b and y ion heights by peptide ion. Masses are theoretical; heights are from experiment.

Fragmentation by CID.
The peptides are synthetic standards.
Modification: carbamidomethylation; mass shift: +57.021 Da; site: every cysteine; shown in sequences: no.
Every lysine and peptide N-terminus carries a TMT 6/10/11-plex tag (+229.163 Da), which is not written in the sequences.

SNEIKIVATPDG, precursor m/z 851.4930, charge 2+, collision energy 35
(288.119, 4) y3
(389.167, 2) y4
(559.272, 1) y6
(560.288, 6) b3
(571.853, 2) y9(2+)
(572.361, 22) b6(2+)
(621.895, 43) b7(2+)
(636.374, 2) y10(2+)
(657.413, 56) b8(2+)
(672.356, 2) y7
(673.372, 3) b4
(693.396, 6) y11(2+)
(707.937, 100) b9(2+)
(756.464, 12) b10(2+)
(813.977, 81) b11(2+)
(1029.614, 3) y8
(1030.630, 4) b5
(1142.698, 4) y9
(1143.714, 5) b6
(1242.782, 5) b7
(1313.819, 5) b8
(1414.867, 5) b9

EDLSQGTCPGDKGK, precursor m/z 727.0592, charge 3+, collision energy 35
(359.213, 13) b1
(376.276, 8) y1
(395.781, 100) y3(2+)
(433.297, 14) y2
(453.295, 6) y4(2+)
(474.240, 70) b2
(481.805, 4) y5(2+)
(530.332, 80) y6(2+)
(587.324, 23) b3
(610.347, 25) y7(2+)
(660.871, 11) y8(2+)
(674.356, 21) b4
(689.382, 29) y9(2+)
(753.411, 8) y10(2+)
(790.555, 22) y3
(796.927, 34) y11(2+)
(802.414, 19) b5
(853.469, 89) y12(2+)
(859.436, 11) b6
(873.940, 10) b12(2+)
(902.451, 20) b13(2+)
(905.582, 8) y4
(910.982, 33) y13(2+)
(960.484, 14) b7
(962.604, 7) y5
(1059.656, 33) y6
(1120.514, 15) b8
(1219.687, 5) y7
(1274.588, 2) b10
(1377.756, 2) y9
(1389.615, 38) b11

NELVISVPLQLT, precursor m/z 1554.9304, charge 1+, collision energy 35
(473.256, 29) b2
(571.345, 3) y5
(586.340, 61) b3
(685.408, 95) b4
(798.492, 100) b5
(885.524, 74) b6
(984.593, 74) b7
(1081.646, 3) b8
(1194.729, 13) b9
(1211.725, 5) y11
(1322.788, 34) b10
(1435.872, 53) b11

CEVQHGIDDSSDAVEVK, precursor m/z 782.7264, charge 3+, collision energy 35
(376.276, 43) y1
(387.750, 1) y5(2+)
(390.201, 3) b1
(442.218, 12) b5(2+)
(445.263, 1) y6(2+)
(470.729, 28) b6(2+)
(475.344, 38) y2
(488.779, 3) y7(2+)
(519.243, 7) b2
(527.271, 18) b7(2+)
(532.295, 1) y8(2+)
(584.785, 35) b8(2+)
(589.809, 2) y9(2+)
(604.387, 83) y3
(618.312, 22) b3
(642.298, 57) b9(2+)
(647.322, 1) y10(2+)
(685.814, 26) b10(2+)
(703.455, 47) y4
(729.330, 13) b11(2+)
(732.375, 13) y12(2+)
(746.370, 43) b4
(774.492, 31) y5
(786.844, 18) b12(2+)
(800.904, 8) y13(2+)
(822.362, 100) b13(2+)
(864.934, 5) y14(2+)
(871.896, 85) b14(2+)
(883.429, 18) b5
(889.519, 19) y6
(914.468, 3) y15(2+)
(936.418, 71) b15(2+)
(940.451, 4) b6
(976.551, 15) y7
(978.989, 4) y16(2+)
(985.952, 20) b16(2+)
(1053.535, 5) b7
(1063.583, 27) y8
(1168.562, 2) b8
(1178.610, 12) y9
(1293.637, 11) y10
(1406.721, 24) y11
(1463.743, 4) y12

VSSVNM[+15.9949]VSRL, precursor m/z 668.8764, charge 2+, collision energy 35
(329.239, 50) b1
(602.371, 25) b4
(603.329, 100) b9(2+)
(1008.514, 50) y9